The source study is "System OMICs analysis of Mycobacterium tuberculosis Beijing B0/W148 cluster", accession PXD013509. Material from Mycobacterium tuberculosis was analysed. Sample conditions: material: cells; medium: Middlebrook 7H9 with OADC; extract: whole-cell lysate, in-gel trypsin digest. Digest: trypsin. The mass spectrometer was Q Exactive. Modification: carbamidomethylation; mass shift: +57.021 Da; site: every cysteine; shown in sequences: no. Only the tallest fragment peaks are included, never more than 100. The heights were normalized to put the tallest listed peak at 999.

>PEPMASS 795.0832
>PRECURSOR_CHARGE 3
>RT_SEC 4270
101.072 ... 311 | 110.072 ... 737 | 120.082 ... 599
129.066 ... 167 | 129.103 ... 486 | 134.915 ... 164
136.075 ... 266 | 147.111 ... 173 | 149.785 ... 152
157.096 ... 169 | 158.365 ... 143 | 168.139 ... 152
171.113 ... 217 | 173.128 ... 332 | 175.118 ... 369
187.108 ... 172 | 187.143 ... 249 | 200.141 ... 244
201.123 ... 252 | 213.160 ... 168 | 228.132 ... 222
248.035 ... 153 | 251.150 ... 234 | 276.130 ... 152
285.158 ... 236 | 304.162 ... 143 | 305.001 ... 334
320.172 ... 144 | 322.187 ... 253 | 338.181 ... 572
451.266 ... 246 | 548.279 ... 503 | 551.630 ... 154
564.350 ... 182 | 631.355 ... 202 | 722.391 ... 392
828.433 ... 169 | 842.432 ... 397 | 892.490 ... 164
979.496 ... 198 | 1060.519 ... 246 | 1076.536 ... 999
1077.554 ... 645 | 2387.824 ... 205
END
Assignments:
  175.118 y(1) +R
  322.187 y(2) +F
  548.279 y(4) +PE
  979.496 y(8)
  201.123 b(2) +SL
  338.181 b(3) +H
  451.266 b(4) +L
  564.350 b(5) +I
  320.172 b(3)-H2O
  173.128 a(2)
  200.141 internal QV-CO
  228.132 internal QV
  251.150 internal LH
  101.072 imm. Q
  110.072 imm. H
  120.082 imm. F
Hits:
1. SLHLILSHFQMPGFQVPEFR, 0.90
Elemental formula: C112H167N29O27S
Calculated mass: 2382.2307 Da
Error: -1.2 ppm
Intensity explained: 43%
Bonds covered: 8 of 19
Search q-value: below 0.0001
Protein match: Putative acyl-[acyl-carrier-protein] desaturase DesA1 (desA1, P9WNZ7)
Position in protein: 222-241
Precursor neutral mass: 2382.228 Da
Residues whose order the peaks leave open: S1-L2, L6-P12, G13-V16, P17-E18